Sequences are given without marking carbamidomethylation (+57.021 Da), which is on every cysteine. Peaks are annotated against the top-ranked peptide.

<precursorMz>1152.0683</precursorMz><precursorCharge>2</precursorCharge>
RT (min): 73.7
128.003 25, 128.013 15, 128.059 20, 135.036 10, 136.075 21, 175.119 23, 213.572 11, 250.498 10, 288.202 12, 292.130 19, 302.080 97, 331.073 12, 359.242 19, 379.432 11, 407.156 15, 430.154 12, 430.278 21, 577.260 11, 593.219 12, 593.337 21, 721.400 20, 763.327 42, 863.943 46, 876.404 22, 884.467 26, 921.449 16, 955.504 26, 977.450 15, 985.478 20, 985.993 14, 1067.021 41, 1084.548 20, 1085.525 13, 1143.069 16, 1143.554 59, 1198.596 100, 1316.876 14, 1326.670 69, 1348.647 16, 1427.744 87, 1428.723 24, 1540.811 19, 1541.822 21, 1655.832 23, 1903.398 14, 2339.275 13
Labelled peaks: 175.119 y1 +R, 288.202 y2 +L, 359.242 y3 +A, 430.278 y4 +A, 593.337 y5 +Y, 721.400 y6 +Q, 884.467 y7 +Y, 955.504 y8 +A, 1084.548 y9 +E, 1198.596 y10 +N, 1326.670 y11 +K, 1427.744 y12 +T, 1540.811 y13 +L, 1655.832 y14 +D, 863.943 y15²⁺ +A, 921.449 y16²⁺ +D, 985.478 y17²⁺ +Q, 1067.021 y18²⁺ +Y, 577.260 b5, 763.327 b7 +AD, 876.404 b8 +L, 977.450 b9 +T, 1348.647 b12 +KNE, 1143.069 precursor-H2O²⁺, 1143.554 precursor-NH3²⁺, 292.130 int YQ, 407.156 int YQD, 136.075 immonium Y, 1541.822 y13 M+1
Interpretation: VAYQDADLTKNEAYQYAALR
P(correct): 0.99
Chemical formula: C102H155N27O34
Theoretical neutral mass: 2302.1230 Da
Mass error: -0.4 ppm
Backbone bonds with an ion: 18 of 19
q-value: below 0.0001
Source protein: Glucose-6-phosphate isomerase (pgi, A0A3S6QQ96)
Protein's organism: Liquorilactobacillus hordei
Stretches of unproven order: V1-A2

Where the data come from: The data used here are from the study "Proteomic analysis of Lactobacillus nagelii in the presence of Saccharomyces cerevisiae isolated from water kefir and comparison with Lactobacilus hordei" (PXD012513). Conditions of this sample: organism: Liquorilactobacillus hordei; strain: TMW 1.1822; material: whole culture cells; treatment: none (single culture); time: 10 hour; medium: water kefir medium. Protein digestion was performed with trypsin. The instrument was Q Exactive HF, and the fragmentation method was HCD.